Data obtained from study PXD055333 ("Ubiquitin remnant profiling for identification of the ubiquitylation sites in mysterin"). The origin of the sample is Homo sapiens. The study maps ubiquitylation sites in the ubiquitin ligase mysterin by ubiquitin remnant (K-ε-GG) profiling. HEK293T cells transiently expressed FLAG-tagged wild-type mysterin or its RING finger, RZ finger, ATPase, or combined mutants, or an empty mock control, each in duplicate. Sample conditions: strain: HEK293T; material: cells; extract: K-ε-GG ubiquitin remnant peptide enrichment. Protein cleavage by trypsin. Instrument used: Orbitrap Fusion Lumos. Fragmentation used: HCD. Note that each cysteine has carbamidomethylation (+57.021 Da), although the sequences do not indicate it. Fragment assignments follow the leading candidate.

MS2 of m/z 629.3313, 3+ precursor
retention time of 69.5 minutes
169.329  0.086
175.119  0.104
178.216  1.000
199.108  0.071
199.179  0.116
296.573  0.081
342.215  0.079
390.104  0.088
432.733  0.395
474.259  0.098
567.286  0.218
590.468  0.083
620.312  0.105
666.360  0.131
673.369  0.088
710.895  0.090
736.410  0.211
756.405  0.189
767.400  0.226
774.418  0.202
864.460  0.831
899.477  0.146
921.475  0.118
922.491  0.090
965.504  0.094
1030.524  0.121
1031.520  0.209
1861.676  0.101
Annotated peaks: y1 at 175.119; internal-TP at 199.108; b2 at 342.215; y7^2 at 432.733; y8-H2O^2 at 474.259; y4 at 567.286; y5 at 666.360; b5 at 673.369; b6-H2O at 756.405; y6 at 767.400; b6 at 774.418; y7 at 864.460; b7 at 921.475; y8 at 965.504
Peptide matches:
1. K[GG]VPSFTFTPTVTYQR (secure)
PTMs: a diglycine remnant of ubiquitin on K1
Elemental formula: C87H132N22O25
Theoretical neutral mass: 1884.9734 Da
Error: -0.7 ppm
Share of listed intensity explained: 53%
Protein: Roundabout homolog 1 (ROBO1, Q9Y6N7)
Residues: 937-951
Observed mass: 1884.972 Da